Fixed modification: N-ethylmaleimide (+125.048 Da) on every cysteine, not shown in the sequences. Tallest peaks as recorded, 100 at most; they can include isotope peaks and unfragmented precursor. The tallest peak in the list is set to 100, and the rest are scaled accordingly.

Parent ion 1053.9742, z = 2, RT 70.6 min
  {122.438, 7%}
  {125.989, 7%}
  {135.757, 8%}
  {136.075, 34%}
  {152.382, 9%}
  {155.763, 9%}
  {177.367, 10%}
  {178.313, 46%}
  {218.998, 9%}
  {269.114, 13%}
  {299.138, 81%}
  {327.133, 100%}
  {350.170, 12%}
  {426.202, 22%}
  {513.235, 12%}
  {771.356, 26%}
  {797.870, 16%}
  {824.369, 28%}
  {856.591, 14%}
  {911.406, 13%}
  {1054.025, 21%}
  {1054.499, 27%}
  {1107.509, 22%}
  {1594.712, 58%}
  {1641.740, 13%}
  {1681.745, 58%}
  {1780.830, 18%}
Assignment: YYVSPDQFAQHPLYESY - 90%
Mods: none
Theoretical neutral mass: 2105.9371 Da
Precursor mass error: -1.5 ppm
Explained intensity: 70%
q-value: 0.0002
Measured neutral mass: 2105.934 Da
Cleavage: one end was not made by the enzyme
Order taken from the database: P5-F8, A9-H11, P12-E15, S16-Y17
Interpreted peaks: 269.114: y2, 771.356: y6, 1107.509: y9, 1594.712: y13, 797.870: y13(2+), 1681.745: y14, 1780.830: y15, 327.133: b2, 426.202: b3, 513.235: b4, 911.406: b15-17(2+), 299.138: a2, 350.170: int YVS, 136.075: immonium Y

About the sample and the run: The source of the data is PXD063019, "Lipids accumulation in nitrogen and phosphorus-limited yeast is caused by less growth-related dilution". Organisms in this study: Yarrowia lipolytica and Rhodotorula toruloides. Sample details: strain: IFO0880; material: cells; method: label-free data-dependent acquisition, Orbitrap Fusion Lumos. Digested with trypsin. Precursor fragmentation: HCD.